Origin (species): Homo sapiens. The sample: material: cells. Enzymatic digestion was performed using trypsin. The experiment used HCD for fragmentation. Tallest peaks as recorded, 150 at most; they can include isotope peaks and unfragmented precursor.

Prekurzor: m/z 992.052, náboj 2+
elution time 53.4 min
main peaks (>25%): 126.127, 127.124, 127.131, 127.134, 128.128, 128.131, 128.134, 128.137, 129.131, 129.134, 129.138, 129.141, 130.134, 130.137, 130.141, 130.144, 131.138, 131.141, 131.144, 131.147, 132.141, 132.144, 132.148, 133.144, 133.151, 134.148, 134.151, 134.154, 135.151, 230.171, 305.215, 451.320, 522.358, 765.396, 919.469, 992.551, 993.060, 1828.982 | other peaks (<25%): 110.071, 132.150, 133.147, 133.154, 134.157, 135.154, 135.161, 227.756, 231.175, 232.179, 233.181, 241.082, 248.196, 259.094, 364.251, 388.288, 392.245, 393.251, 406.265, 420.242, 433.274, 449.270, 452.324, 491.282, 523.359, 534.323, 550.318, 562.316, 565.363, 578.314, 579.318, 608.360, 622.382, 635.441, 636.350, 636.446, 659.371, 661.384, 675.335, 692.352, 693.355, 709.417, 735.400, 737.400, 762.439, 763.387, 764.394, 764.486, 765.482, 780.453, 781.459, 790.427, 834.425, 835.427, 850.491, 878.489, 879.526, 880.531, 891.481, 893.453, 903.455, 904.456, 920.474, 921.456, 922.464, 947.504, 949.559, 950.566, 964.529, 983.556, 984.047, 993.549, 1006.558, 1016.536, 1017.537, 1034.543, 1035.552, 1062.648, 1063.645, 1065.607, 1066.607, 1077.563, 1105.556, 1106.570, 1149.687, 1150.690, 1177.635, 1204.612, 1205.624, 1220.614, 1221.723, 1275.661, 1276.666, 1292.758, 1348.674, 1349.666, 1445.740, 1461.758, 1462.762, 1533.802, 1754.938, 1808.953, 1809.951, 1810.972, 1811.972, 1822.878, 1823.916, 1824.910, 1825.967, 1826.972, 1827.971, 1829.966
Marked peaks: 126.13 [tag reporter]; 127.12 [tag reporter]; 127.13 [tag reporter]; 127.13 [tag reporter]; 128.13 [tag reporter]; 128.13 [tag reporter]; 128.13 [tag reporter]; 128.14 [tag reporter]; 129.13 [tag reporter]; 129.13 [tag reporter]; 129.14 [tag reporter]; 129.14 [tag reporter]; 130.13 [tag reporter]; 130.14 [tag reporter]; 130.14 [tag reporter]; 130.14 [tag reporter]; 131.14 [tag reporter]; 131.14 [tag reporter]; 131.14 [tag reporter]; 131.15 [tag reporter]; 132.14 [tag reporter]; 132.14 [tag reporter]; 132.15 [tag reporter]; 132.15 [tag reporter]; 133.14 [tag reporter]; 133.15 [tag reporter]; 133.15 [tag reporter]; 133.15 [tag reporter]; 134.15 [tag reporter]; 134.15 [tag reporter]; 134.15 [tag reporter]; 134.16 [tag reporter]; 135.15 [tag reporter]; 135.15 [tag reporter]; 135.16 [tag reporter]; 305.22 [cleaved tag]; 364.25 [a1]; 392.25 [b1]; 393.25 [b1 isotope]; 449.27 [b2]; 451.32 [y1]; 452.32 [y1 isotope]; 522.36 [y2]; 523.36 [y2 isotope]; 550.32 [a3]; 578.31 [b3]; 579.32 [b3 isotope]; 635.44 [y3]; 636.45 [y3 isotope]; 675.34 [b4-NH3]; 692.35 [b4]; 693.36 [b4 isotope]; 735.40 [a5]; 763.39 [b5]; 764.39 [b5 isotope]; 764.49 [y4]; 765.48 [y4 isotope]; 834.43 [b6]; 835.43 [b6 isotope]; 903.46 [b7-H2O]; 904.46 [b7-H2O isotope]; 921.46 [b7]; 922.46 [b7 isotope]; 949.56 [y6]; 950.57 [y6 isotope]; 983.56 [parent-NH3^2]; 1016.54 [b8-H2O]; 1017.54 [b8-NH3]; 1034.54 [b8]; 1035.55 [b8 isotope]; 1062.65 [y7]; 1063.65 [y7 isotope]; 1149.69 [y8]; 1348.67 [b11]; 1461.76 [b12]
Leading candidate: [+304.2071]-SGENAASLANELAK[+304.2071] - high
Modifications: a TMTpro tag on the N-terminus and a TMTpro tag on K14 | Elemental formula: C72[13C]14H145N19[15N]4O29 | Monoisotopic mass: 1982.0930 Da | Intensity explained: 74% | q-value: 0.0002 | From protein: Adhesion G protein-coupled receptor L2 (ADGRL2, O95490) | Location: 535-548